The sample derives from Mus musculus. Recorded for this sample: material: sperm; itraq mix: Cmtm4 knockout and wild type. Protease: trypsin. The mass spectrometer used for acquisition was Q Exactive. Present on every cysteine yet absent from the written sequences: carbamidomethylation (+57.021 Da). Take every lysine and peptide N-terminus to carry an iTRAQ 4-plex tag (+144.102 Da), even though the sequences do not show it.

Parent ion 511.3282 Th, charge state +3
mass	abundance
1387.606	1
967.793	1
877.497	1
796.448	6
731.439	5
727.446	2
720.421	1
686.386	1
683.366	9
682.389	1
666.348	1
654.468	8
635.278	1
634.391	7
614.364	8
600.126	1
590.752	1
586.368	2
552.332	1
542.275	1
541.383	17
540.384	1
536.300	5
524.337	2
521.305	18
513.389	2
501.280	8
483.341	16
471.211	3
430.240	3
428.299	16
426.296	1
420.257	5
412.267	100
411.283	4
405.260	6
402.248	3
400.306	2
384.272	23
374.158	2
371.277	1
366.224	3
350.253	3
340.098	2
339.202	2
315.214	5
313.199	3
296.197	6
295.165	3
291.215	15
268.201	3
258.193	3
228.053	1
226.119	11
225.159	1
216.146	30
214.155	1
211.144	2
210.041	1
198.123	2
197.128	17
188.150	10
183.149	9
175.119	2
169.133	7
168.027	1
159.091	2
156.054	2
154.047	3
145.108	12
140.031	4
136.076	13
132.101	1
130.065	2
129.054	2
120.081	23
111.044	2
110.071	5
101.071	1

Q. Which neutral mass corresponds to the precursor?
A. 1530.963 Da; that is (m/z − 1.00728) times 3.

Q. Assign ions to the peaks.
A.
- y1 +K, 291.215
- y2 +E, 420.257
- y3 +T, 521.305
- y4 +I, 634.391
- y5 +P, 731.439
- y5++, 366.224
- b1 +A, 216.146
- b2 +V, 315.214
- b3 +L, 428.299
- b4 +L, 541.383
- b5 +L, 654.468
- y2-H2O, 402.248
- a1, 188.150
- a3, 400.306
- a4, 513.389
- immonium F, 120.081
- intact tag, 145.108

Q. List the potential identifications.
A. AVLLLFPITEK
Chance of being right: 0.99

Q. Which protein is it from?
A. Ubiquitin carboxyl-terminal hydrolase isozyme L3 (Uchl3, Q9JKB1), residues 51 to 61 (not unique: other genes encoding it, 1).

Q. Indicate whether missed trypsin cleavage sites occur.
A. Zero missed sites.